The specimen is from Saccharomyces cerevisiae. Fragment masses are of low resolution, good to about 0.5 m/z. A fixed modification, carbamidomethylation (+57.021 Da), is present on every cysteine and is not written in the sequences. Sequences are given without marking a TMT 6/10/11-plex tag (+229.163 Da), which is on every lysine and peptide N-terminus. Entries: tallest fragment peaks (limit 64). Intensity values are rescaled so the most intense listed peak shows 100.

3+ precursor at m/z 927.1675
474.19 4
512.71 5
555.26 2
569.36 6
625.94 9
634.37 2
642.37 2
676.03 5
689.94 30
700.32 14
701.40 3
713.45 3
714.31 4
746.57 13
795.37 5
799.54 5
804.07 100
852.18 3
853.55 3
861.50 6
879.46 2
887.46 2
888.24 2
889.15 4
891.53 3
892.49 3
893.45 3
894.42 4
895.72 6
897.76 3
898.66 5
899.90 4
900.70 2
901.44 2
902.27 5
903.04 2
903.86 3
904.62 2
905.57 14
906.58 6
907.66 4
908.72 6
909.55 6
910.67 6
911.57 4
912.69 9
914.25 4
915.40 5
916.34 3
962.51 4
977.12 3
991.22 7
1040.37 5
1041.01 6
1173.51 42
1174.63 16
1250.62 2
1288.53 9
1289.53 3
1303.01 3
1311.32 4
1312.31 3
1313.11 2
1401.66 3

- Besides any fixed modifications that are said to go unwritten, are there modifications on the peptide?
  No.

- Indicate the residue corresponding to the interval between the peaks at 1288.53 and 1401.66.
  gap=113.13; residue=leucine or isoleucine (L/I); residue mass=113.08

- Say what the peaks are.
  [(474.19, "y4"), (700.32, "y6"), (962.51, "y8"), (1173.51, "y10"), (1288.53, "y11"), (1401.66, "y12"), (1250.62, "b7"), (625.94, "b7++"), (689.94, "b8++"), (746.57, "b9++"), (804.07, "b10++"), (909.55, "b12++"), (1174.63, "y10 iso1"), (1289.53, "y11 iso1")]

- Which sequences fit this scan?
  1) GGKYCILQIDPNYVPEAVER | confident